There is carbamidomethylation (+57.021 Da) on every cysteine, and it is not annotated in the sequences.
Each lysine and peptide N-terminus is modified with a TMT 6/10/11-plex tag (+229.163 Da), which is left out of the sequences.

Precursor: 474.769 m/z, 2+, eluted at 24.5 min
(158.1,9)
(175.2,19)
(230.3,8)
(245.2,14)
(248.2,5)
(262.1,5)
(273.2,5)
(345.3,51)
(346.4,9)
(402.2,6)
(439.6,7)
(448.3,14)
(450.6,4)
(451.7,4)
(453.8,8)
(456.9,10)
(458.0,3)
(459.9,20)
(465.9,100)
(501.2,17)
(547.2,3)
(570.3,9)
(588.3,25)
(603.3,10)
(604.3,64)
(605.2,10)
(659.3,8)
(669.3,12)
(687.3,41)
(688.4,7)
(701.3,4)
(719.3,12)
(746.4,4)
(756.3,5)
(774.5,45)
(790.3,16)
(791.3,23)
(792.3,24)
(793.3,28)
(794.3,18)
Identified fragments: 175.2 is y1 +R | 262.1 is y2 +S | 448.3 is y4 +SV | 547.2 is y5 +V | 604.3 is y6 +G | 345.3 is b1 +D | 402.2 is b2 +G | 501.2 is b3 +V | 588.3 is b4 +S | 687.3 is b5 +V | 774.5 is b6 +S | 158.1 is y1-NH3 | 570.3 is b4-H2O | 756.3 is b6-H2O | 746.4 is a6 | 465.9 is prec-H2O++ | 605.2 is y6 iso1 | 688.4 is b5 iso1
Matches:
1) DGVSVSR | 0.99
Chemical formula: C36[13C]4H70N11[15N]O14; Monoisotopic mass: 947.5239 Da; Share of listed intensity explained: 63%; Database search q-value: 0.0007

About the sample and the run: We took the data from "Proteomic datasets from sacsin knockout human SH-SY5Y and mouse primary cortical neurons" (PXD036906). The analysed material came from Mus musculus. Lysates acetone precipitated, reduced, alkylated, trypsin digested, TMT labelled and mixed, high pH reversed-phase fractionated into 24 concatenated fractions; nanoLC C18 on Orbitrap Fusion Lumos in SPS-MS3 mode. Enzyme: trypsin. Which fragmentation method? CID. Fragment tolerance: 0.5 m/z.